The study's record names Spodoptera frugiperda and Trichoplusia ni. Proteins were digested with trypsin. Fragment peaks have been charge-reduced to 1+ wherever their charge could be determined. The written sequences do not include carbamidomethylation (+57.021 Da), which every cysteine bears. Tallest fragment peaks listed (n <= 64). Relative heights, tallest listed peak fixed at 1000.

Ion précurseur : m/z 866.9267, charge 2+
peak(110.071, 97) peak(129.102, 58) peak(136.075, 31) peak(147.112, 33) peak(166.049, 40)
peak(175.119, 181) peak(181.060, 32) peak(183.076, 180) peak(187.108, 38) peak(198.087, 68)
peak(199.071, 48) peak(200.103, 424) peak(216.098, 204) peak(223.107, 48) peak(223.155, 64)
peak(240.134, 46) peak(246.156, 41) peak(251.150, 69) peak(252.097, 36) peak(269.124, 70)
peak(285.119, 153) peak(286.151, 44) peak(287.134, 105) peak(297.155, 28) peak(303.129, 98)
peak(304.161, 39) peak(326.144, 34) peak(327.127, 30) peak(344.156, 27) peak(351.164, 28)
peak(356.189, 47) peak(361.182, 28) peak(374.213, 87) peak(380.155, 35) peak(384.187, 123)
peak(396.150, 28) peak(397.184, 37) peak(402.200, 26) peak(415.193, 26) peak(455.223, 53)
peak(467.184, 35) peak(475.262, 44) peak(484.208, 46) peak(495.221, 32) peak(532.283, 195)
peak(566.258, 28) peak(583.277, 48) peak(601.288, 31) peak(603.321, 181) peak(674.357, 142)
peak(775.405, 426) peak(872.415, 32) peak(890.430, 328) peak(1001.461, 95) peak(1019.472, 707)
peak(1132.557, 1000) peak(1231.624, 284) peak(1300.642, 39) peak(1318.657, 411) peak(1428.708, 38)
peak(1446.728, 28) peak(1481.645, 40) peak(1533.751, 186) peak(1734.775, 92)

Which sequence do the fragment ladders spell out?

The precursor is at m/z 866.9267, its charge is 2+, and its neutral mass is 1731.839 Da.

For the y series, read from the C-terminus and start from water plus a proton (19.018):
y1 175.119: +156.101 = R
y2 246.156: +71.037 = A
y(n) 374.213: +128.057 = a gap that may be Q, or A + G (this step gives no order)
y(n) 475.262: +101.049 = T
y(n) 532.283: +57.021 = G
y(n) 603.321: +71.038 = A
y(n) 674.357: +71.036 = A
y(n) 775.405: +101.048 = T
y(n) 890.430: +115.025 = D
y(n) 1019.472: +129.042 = E
y(n) 1132.557: +113.085 = L/I
y(n) 1231.624: +99.067 = V
y(n) 1318.657: +87.033 = S
y(n) 1446.728: +128.071 = Q
y(n) 1533.751: +87.023 = S
Between the last y ion and the whole peptide (MH+): 199.10 = a gap that may be A + Q (this step gives no order)

b series, read from the N-terminus, beginning at a proton (1.007):
b2 200.103: +199.096 = a gap that may be A + Q (this step gives no order)
b3 287.134: +87.031 = S
b4 415.193: +128.059 = Q
b(n) 601.288: +186.095 = a gap that may be W, or S + V (this step gives no order)

Sequence with mass gaps: {199.096}SQSVLEDTAAGT{128.057}AR. Each L may be isoleucine.

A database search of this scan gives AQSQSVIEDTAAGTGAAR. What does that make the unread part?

The gap of 199.096 is AQ, calculated 199.096.
The gap of 128.057 is GA, calculated 128.059.
Total: 1731.839 Da calculated, 1731.839 Da from the precursor.

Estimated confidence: 99%
Peak labels:
175.119  y1+
183.076  b2-NH3+
187.108  internal-SV
198.087  internal-QS-H2O
200.103  b2+
216.098  internal-QS
246.156  y2+
269.124  b3-H2O+
285.119  internal-SQS-H2O
287.134  b3+
303.129  internal-SQS
326.144  internal-QSQ-H2O
344.156  internal-QSQ
374.213  y4+
397.184  b4-H2O+
402.200  internal-SQSV
415.193  b4+
475.262  y5+
532.283  y6+
583.277  b6-H2O+
601.288  b6+
603.321  y7+
674.357  y8+
775.405  y9+
872.415  y10-H2O+
890.430  y10+
1001.461  y11-H2O+
1019.472  y11+
1132.557  y12+
1231.624  y13+
1300.642  y14-H2O+
1318.657  y14+
1428.708  y15-H2O+
1446.728  y15+
1533.751  y16+